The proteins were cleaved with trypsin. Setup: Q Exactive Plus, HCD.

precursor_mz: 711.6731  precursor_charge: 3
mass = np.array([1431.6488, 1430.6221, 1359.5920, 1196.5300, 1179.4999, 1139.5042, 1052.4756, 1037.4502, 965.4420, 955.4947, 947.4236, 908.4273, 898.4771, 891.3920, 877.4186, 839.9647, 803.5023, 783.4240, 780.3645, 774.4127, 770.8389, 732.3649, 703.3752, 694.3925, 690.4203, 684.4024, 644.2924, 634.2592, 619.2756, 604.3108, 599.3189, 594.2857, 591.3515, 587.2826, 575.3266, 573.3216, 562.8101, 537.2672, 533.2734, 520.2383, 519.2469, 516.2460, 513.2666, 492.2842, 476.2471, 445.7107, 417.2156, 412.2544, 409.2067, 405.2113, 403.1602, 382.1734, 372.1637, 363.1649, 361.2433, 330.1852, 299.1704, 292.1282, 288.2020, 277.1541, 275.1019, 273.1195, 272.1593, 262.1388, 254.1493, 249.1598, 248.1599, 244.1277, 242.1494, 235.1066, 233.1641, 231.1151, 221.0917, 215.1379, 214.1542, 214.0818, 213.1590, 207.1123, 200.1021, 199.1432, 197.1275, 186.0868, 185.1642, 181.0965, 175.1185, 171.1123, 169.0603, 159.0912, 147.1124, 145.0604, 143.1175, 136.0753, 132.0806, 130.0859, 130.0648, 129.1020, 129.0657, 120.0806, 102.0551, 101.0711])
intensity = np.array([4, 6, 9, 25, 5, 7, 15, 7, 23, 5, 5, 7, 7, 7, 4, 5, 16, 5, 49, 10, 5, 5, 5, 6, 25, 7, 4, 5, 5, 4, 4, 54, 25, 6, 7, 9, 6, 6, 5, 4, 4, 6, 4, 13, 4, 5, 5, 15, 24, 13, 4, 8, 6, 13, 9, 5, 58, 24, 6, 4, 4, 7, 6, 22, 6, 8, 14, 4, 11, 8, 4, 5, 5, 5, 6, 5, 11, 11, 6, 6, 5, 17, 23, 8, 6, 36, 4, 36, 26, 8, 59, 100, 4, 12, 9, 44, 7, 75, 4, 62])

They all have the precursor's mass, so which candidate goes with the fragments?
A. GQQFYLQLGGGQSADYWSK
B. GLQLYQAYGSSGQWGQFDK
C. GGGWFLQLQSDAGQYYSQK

B, peptide GLQLYQAYGSSGQWGQFDK. How many b and y ions match? 2 for A, 18 for B and 1 for C.

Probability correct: 99%
Identified fragments: 101.0711: imm(Q), 120.0806: imm(F), 129.1020: y1-H2O, 130.0859: y1-NH3, 136.0753: imm(Y), 143.1175: a2, 145.0604: GS internal, 147.1124: y1, 159.0912: imm(W), 171.1123: b2, 186.0868: GQ internal, 200.1021: QA internal, 207.1123: AY-CO internal, 214.1542: LQ-CO internal, 221.0917: YG internal, 235.1066: AY internal, 242.1494: LQ internal, 244.1277: y2-H2O, 249.1598: LY-CO internal, 262.1388: y2, 273.1195: SGQ internal, 277.1541: LY internal, 292.1282: YQ internal, 299.1704: b3, 363.1649: YQA internal, 372.1637: GQW internal, 382.1734: y6-NH3 2+, 405.2113: QLY internal, 409.2067: y3, 412.2544: b4, 445.7107: y7-H2O 2+, 476.2471: LYQA internal, 520.2383: y4-NH3, 533.2734: QLYQ internal, 537.2672: y4, 594.2857: y5, 703.3752: b6, 770.8389: y14-H2O 2+, 774.4127: b7, 780.3645: y6, 891.3920: y7-NH3, 908.4273: y7, 965.4420: y8, 1052.4756: y9, 1139.5042: y10, 1179.4999: y11-NH3, 1196.5300: y11, 1359.5920: y12, 1430.6221: y13